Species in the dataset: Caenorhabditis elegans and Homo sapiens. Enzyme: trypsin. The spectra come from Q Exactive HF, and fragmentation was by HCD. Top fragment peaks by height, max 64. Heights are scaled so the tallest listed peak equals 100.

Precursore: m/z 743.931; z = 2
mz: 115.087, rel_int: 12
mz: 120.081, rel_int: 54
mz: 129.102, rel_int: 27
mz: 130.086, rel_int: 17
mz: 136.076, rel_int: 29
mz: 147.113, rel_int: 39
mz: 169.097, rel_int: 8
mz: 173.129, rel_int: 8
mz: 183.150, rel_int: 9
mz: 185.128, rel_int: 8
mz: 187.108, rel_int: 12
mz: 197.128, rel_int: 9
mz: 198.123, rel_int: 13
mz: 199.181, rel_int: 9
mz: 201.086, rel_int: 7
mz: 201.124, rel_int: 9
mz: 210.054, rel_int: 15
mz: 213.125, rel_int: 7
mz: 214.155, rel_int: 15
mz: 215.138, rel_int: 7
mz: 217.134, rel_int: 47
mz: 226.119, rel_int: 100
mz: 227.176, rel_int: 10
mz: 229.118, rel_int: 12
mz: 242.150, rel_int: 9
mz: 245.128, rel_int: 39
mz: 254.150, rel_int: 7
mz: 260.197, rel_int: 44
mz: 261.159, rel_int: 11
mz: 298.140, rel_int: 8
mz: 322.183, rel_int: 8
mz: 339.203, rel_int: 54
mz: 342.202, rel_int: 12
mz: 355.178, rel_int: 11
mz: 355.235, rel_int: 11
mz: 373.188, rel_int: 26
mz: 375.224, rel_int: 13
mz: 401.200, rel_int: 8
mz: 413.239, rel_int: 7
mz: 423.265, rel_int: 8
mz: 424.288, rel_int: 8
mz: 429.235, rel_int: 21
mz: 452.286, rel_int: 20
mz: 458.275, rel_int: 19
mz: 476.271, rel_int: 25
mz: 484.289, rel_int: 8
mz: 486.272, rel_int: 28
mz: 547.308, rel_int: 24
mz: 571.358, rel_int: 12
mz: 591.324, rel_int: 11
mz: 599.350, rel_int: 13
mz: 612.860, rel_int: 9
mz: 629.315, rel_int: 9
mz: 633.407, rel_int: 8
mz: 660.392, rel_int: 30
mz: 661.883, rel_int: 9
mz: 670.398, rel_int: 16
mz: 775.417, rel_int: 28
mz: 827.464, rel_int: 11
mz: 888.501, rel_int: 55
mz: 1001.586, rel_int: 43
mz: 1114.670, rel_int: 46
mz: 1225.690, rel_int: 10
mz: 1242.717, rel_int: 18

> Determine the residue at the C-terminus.
Lysine, symbol K.

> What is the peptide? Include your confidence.
FPQLILDLATDLK [near certain, 99%]

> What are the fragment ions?
226.12: int PQ, 888.50: y8, 339.20: int PQL, 120.08: Imm-F, 217.13: a2, 1114.67: y10, 260.20: y2, 1001.59: y9, 245.13: b2, 147.11: y1, 660.39: y6, 486.27: b4, 775.42: y7, 129.10: y1-18, 373.19: b3, 476.27: y4, 547.31: y5, 452.29: int PQLI, 458.28: a4, 130.09: y1-17, 670.40: y12(2+), 214.16: int QL-28, 375.22: y3, 198.12: int PQ-28, 599.35: b5, 571.36: a5, 342.20: int ILD, 229.12: int LD, 355.18: b3-18, 827.46: b7, 355.24: int QLI, 227.18: int LI, 661.88: y12-17(2+), 612.86: y11-18(2+), 242.15: int QL, 201.12: int LD-28, 199.18: int LI-28, 401.20: int DLAT, 185.13: int LA, 322.18: y6-17(2+), 413.24: int LDLA

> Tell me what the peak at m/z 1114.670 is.
The peak at m/z 1114.670 belongs to y10, i.e. the last 10 residues (LILDLATDLK), charge 1+.

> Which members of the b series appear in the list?
b2, b3, b4, b5 and b7.

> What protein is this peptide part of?
adenosine deaminase (adah-1, H2KYI5, Caenorhabditis elegans), residues 194 to 206.

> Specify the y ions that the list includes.
y1, y2, y3, y4, y5, y6, y7, y8, y9, y10 and y12.